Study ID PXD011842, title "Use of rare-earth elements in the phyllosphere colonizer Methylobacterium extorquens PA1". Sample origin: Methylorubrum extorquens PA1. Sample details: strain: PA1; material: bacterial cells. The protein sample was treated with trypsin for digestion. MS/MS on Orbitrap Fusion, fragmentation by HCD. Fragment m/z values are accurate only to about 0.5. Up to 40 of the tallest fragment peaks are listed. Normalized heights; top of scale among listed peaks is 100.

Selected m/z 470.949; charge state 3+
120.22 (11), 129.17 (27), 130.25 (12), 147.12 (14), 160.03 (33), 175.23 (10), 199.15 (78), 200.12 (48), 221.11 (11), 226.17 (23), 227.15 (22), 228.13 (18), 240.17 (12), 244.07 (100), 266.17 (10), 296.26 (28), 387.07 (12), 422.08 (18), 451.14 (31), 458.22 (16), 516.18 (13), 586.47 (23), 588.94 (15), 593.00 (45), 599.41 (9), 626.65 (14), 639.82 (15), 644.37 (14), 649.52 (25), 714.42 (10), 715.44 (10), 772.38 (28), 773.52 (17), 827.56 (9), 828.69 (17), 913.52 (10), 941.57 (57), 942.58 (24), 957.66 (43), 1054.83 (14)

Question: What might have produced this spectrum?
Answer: IINIDTDRIIPK - secure, 99%

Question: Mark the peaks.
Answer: 129.17 y1-H2O | 147.12 y1 | 199.15 a2 | 226.17 y2-H2O | 244.07 y2 | 422.08 y7 2+ | 593.00 y10 2+ | 626.65 y5 | 649.52 y11 2+ | 941.57 b8 | 942.58 b8 iso1 | 957.66 y8

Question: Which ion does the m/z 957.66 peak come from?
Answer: The peak at m/z 957.66 is assigned to y8, which represents the last 8 residues (DTDRIIPK), charge 1+.

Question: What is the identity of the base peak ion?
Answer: That peak, m/z 244.07, is y2: the last 2 residues (PK), charge 1+.

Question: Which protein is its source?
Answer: 3-isopropylmalate dehydratase small subunit (leuD, A9VZG4), residues 16 to 27.

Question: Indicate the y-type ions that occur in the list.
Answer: y1, y2, y5, y7, y8, y10 and y11.